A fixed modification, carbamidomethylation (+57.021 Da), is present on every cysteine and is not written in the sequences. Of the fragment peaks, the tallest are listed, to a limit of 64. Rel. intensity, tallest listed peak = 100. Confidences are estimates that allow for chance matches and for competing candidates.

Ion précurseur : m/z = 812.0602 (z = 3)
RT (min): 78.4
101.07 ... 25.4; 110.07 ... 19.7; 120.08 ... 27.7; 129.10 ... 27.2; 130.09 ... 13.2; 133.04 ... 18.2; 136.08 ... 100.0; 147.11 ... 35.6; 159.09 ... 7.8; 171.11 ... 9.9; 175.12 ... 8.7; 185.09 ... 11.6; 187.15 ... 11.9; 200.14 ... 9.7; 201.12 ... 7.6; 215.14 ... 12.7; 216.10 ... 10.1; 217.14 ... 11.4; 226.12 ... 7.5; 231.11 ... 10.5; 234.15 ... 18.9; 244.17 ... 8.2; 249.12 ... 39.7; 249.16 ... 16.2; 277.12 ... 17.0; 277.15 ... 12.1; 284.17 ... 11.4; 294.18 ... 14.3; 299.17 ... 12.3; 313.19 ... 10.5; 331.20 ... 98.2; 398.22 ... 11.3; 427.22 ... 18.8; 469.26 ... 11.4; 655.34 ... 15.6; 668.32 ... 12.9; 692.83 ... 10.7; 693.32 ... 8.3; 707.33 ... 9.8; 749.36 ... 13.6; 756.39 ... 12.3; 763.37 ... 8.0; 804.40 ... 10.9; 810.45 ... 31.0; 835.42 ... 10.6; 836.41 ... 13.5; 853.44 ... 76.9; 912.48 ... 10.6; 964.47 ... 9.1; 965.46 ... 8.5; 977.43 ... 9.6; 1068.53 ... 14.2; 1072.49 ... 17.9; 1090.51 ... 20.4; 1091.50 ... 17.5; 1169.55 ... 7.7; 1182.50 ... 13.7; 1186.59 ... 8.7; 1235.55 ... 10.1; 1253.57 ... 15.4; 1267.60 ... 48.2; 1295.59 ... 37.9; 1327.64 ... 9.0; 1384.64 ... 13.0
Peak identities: Imm-Q at 101.07; Imm-H at 110.07; Imm-F at 120.08; y1-H2O at 129.10; y1-NH3 at 130.09; Imm-Y at 136.08; y1 at 147.11; Imm-W at 159.09; internal TI-CO at 187.15; internal LS at 201.12; internal TI at 215.14; internal SQ at 216.10; internal QP at 226.12; a2 at 249.12; b2 at 277.12; y2 at 284.17; y3 at 398.22; y7++ at 427.22; y4 at 469.26; y5 at 655.34; internal PTWANH at 707.33; y6 at 756.39; y7-H2O at 835.42; y7-NH3 at 836.41; y7 at 853.44; y8-NH3 at 964.47; b8 at 977.43; y9 at 1068.53; b9-H2O at 1072.49; b9 at 1090.51; b10-H2O at 1235.55; b10 at 1253.57; y11-NH3 at 1327.64
Proposed sequence: EFYQGNHTIYLSQPTWANHK, probability 0.99
Formula: C112H156N30O32 | Calculated mass: 2433.1502 Da | Explained intensity: 55% | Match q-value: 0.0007 | Protein: Aspartate aminotransferase (AAT21, Q59N40) | Protein positions: 119-138 | Organism: Candida albicans | Precursor neutral mass: 2433.159 Da | Order not fixed by the main ion series: E1-F2, Y3-T8, S12-Q13

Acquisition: Species: Candida albicans. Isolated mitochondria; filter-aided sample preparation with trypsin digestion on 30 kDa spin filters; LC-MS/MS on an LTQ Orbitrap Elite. The sample: material: isolated mitochondria; extract: FASP trypsin digest. The proteins were cleaved with trypsin. The instrument was LTQ Orbitrap Elite, and the fragmentation method was HCD.